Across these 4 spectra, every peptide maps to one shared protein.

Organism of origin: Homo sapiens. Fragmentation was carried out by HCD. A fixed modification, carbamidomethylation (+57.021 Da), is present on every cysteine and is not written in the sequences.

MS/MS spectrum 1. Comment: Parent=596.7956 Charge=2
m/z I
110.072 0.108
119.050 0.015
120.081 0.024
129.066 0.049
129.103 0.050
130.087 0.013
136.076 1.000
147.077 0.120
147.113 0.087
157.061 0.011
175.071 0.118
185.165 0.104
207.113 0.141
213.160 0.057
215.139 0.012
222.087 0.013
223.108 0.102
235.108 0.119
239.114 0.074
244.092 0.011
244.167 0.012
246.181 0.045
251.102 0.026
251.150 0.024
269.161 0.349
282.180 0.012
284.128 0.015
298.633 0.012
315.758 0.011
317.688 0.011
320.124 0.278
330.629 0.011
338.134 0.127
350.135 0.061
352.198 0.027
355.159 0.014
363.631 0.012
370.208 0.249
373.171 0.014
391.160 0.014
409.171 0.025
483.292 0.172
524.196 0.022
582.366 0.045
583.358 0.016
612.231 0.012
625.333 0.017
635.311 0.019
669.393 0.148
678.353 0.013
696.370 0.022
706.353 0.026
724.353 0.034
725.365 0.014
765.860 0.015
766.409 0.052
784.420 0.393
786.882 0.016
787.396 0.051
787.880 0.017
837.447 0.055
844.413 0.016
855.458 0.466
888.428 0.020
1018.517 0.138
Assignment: SSYADSVLTHL [99%]
Fragment matches: y2 +HL 269.16, y3 +T 370.21, y4 +L 483.29, y5 +V 582.37, y6 +S 669.39, y7 +D 784.42, y8 +A 855.46, y9 +Y 1018.52, b2 +SS 175.07, b3 +Y 338.13, b4 +A 409.17, b5 +D 524.20, y2-H2O 251.15, y3-H2O 352.20, y7-H2O 766.41, y8-H2O 837.45, b2-H2O 157.06, b3-H2O 320.12, b4-H2O 391.16, a2 147.08, int(VL-CO) 185.17, int(YA-CO) 207.11, int(VL) 213.16, int(LT) 215.14, int(SY-CO) 223.11, int(YA) 235.11, int(TH) 239.11, int(SY) 251.10, int(YAD) 350.14, int(ADSV) 373.17, imm H 110.07, imm Y 136.08

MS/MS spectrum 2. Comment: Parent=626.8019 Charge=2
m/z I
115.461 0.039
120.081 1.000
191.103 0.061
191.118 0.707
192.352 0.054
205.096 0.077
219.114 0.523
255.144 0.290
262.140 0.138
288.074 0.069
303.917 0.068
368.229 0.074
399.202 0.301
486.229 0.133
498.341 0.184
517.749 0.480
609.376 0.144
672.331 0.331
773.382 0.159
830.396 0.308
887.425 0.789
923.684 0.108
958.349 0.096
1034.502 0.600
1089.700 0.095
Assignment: FAFGGTSVSHDK [99%]
Fragment matches: y2 +DK 262.14, y3 +H 399.20, y4 +S 486.23, y6 +SV 672.33, y7 +T 773.38, y8 +G 830.40, y9 +G 887.43, y10 +F 1034.50, y10²⁺ 517.75, b2 +FA 219.11, a2 191.12, int(FG) 205.10, imm F 120.08

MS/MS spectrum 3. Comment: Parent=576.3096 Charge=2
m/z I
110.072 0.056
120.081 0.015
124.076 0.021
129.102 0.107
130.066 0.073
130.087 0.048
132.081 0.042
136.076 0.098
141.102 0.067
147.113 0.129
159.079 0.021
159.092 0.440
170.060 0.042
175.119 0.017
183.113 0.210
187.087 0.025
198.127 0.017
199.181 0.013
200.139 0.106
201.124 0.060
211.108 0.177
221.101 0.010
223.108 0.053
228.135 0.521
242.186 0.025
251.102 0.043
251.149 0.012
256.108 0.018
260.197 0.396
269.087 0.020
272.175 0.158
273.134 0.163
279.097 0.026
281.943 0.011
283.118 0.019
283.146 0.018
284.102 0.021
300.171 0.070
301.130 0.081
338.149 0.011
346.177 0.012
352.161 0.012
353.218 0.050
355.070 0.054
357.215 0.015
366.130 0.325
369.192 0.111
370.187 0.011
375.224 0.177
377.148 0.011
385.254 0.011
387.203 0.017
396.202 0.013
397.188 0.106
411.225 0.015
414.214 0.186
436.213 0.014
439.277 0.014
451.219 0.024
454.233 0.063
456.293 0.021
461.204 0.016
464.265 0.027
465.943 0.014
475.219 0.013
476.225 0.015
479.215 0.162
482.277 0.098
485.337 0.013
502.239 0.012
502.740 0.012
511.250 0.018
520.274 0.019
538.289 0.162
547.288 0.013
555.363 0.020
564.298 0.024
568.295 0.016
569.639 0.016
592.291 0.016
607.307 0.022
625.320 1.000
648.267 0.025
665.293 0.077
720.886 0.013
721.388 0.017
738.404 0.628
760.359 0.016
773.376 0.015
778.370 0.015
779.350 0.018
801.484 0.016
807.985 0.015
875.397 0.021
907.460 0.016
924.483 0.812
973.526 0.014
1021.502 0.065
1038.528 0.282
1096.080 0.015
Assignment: INWISYDLK [99%]
Fragment matches: y1 +K 147.11, y2 +L 260.20, y3 +D 375.22, y4 +Y 538.29, y5 +S 625.32, y6 +I 738.40, y7 +W 924.48, y8 +N 1038.53, b2 +IN 228.14, b3 +W 414.21, y1-H2O 129.10, y1-NH3 130.09, y2-H2O 242.19, y3-H2O 357.22, y4-H2O 520.27, y5-H2O 607.31, y7-NH3 907.46, y7-NH3²⁺ 454.23, y8-NH3 1021.50, y8-NH3²⁺ 511.25, b2-NH3 211.11, b3-H2O 396.20, b3-NH3 397.19, b7-NH3 875.40, a2 200.14, int(IS-H2O) 183.11, int(IS) 201.12, int(SY-CO) 223.11, int(SY) 251.10, int(WI-CO) 272.18, int(NW-CO) 273.13, int(YD) 279.10, int(WI) 300.17, int(NW) 301.13, int(SYD) 366.13, int(WIS-H2O) 369.19, int(WIS) 387.20, int(ISYD) 479.22, imm Y 136.08, imm W 159.09

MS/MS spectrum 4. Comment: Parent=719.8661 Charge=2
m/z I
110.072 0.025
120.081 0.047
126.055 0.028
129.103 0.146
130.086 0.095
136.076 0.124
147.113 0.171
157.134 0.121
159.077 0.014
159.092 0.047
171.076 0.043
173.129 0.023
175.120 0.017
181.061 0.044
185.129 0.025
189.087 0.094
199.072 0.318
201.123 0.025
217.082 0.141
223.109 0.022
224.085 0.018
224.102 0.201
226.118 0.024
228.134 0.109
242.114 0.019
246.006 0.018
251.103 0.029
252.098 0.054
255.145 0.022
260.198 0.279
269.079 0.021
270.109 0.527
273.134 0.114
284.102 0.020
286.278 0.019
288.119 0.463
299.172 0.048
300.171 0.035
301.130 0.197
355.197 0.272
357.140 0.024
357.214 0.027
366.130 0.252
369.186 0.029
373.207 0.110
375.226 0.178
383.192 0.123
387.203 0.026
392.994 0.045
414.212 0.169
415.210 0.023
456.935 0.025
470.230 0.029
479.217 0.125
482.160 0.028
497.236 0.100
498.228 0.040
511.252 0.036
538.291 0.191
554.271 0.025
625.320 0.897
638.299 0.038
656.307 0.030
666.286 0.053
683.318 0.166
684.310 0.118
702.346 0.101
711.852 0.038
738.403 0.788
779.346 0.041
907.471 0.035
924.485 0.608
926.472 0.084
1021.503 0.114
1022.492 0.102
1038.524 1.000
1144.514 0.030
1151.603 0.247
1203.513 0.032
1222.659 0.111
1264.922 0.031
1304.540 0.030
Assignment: ESAINWISYDLK [99%]
Fragment matches: y1 +K 147.11, y2 +L 260.20, y3 +D 375.23, y4 +Y 538.29, y5 +S 625.32, y6 +I 738.40, y7 +W 924.49, y8 +N 1038.52, y9 +I 1151.60, y10 +A 1222.66, b2 +ES 217.08, b3 +A 288.12, y1-H2O 129.10, y1-NH3 130.09, y3-H2O 357.21, y8-NH3 1021.50, y8-NH3²⁺ 511.25, b2-H2O 199.07, b3-H2O 270.11, b4-H2O 383.19, b5-H2O 497.24, b6-H2O 683.32, a2 189.09, int(AI-CO) 157.13, int(SA) 159.08, int(IS-CO) 173.13, int(AI) 185.13, int(IS) 201.12, int(SY-CO) 223.11, int(IN) 228.13, int(SY) 251.10, int(NW-CO) 273.13, int(AIN) 299.17, int(WI) 300.17, int(NW) 301.13, int(SYD) 366.13, int(WIS) 387.20, int(INW) 414.21, int(ISYD) 479.22, imm Y 136.08, imm W 159.09

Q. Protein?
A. Ectoderm-neural cortex protein 1 (ENC1, O14682).

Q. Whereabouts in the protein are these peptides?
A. SSYADSVLTHL (26-36), ESAINWISYDLK (212-223), INWISYDLK (215-223), FAFGGTSVSHDK (447-458).

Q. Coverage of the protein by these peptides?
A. The peptides cover 35 of the 589 residues, i.e. 6%.